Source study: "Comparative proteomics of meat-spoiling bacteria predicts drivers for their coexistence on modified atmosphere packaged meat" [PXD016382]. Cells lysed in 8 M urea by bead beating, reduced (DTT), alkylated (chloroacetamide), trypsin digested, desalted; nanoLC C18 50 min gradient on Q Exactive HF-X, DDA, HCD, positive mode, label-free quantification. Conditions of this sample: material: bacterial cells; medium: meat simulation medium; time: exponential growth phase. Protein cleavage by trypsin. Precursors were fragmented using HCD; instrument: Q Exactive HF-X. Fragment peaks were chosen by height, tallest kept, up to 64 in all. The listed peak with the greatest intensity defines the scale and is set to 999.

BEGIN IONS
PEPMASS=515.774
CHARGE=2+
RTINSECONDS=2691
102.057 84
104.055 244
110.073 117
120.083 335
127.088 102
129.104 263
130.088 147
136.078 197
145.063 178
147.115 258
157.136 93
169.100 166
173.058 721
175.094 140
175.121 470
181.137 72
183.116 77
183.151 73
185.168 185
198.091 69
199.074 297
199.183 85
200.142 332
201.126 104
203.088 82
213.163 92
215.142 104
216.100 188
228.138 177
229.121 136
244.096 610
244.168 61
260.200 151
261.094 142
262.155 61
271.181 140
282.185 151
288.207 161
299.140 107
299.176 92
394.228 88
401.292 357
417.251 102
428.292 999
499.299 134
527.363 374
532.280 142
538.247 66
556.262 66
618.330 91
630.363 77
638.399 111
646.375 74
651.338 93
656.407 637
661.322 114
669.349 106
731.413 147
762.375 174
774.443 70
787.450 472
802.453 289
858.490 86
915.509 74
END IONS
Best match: N(deam)GAMEVPAIK
ID confidence: firm
Close rivals: n/a
Mods: deamidation on N1; Formula: C44H75N11O15S; Calculated monoisotopic mass: 1029.5165 Da; Share of listed intensity explained: 54%; Backbone bonds with an ion: 8 of 9; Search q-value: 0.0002; Organism: Carnobacterium divergens; Precursor neutral mass: 1029.533 Da; Stretches of unproven order: P7-A8
Marked peaks: imm. E = 102.057 | imm. M = 104.055 | y1-H2O+ = 129.104 | y1-NH3+ = 130.088 | a2+ = 145.063 | y1+ = 147.115 | int PA = 169.100 | b2+ = 173.058 | int AM-CO = 175.094 | int EV-CO = 201.126 | int AM = 203.088 | a3+ = 216.100 | int EV = 229.121 | b3+ = 244.096 | y2+ = 260.200 | int ME = 261.094 | int PAI = 282.185 | y7++ = 394.228 | y4+ = 428.292 | y5+ = 527.363 | y6-H2O+ = 638.399 | y6+ = 656.407 | y7+ = 787.450 | y8+ = 858.490 | y9+ = 915.509